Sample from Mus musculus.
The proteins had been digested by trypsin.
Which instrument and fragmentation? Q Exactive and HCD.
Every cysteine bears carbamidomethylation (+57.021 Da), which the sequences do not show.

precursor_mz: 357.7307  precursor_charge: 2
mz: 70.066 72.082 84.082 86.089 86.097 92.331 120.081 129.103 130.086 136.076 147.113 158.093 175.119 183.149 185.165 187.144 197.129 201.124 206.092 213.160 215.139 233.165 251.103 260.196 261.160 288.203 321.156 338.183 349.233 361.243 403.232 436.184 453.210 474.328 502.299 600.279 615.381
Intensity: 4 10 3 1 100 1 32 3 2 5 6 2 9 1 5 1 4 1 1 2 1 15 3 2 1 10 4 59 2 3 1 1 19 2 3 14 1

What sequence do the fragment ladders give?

For precursor m/z 357.7307 and charge 2+: neutral mass 713.447 Da.

The y series is read from the C-terminus and starts from water plus a proton (19.018):
y1 147.113: +128.095 = K
y2 261.160: +114.047 = N
y4 403.232: +142.072 = a mass that would fit A + A
y5 502.299: +99.067 = V
y6 615.381: +113.082 = L/I
Delta mass, final y ion to intact peptide (MH+): 99.07 = V

Reading, N- to C-terminus: VLV[142.072 Da]NK (unresolved stretches are given as masses). Mass does not tell L from I, so L stands for either.

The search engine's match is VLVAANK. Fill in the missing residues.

AA accounts for the 142.072 gap (calc. 142.074).
Total: 713.444 Da calculated, 713.447 Da from the precursor.

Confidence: very strong, 98%
Peak labels: 147.11 y1, 261.16 y2, 403.23 y4, 502.30 y5, 615.38 y6, 213.16 b2, 129.10 y1-H2O, 130.09 y1-NH3, 185.17 a2, 72.08 imm V, 84.08 imm K-NH3, 86.10 imm L/I